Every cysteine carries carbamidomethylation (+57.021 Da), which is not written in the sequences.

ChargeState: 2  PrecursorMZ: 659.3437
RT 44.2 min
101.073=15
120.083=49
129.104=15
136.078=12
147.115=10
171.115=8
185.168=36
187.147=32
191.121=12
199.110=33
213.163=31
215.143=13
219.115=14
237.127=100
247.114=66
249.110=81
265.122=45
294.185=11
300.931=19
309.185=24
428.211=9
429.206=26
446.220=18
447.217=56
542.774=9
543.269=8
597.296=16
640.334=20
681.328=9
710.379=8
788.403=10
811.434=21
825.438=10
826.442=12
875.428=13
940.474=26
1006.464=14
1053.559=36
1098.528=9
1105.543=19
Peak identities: 129.104 (y_1-H2O), 136.078 (Imm-Y), 147.115 (y_1), 237.127 (a_2), 247.114 (b_2-H2O), 265.122 (b_2), 597.296 (y_5), 710.379 (y_6), 811.434 (y_7), 940.474 (y_8), 1053.559 (y_9)
Peptide call: TYLETLGYETK
Reliability: 99%
Modified residues: none
Bonds covered: 6 of 10
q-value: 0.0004
Species: Carnobacterium divergens
Neutral mass: 1316.673 Da
Stretches of unproven order: T1-Y2, G7-T10

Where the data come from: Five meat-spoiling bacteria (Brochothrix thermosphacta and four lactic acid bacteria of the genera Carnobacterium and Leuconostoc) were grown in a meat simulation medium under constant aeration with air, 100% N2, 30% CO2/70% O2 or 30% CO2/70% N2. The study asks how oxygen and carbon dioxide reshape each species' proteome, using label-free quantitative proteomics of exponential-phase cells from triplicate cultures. Conditions of this sample: material: bacterial cells; medium: meat simulation medium; time: exponential growth phase. enzyme=trypsin. The mass spectrometer used was Q Exactive HF-X, with HCD as the fragmentation method.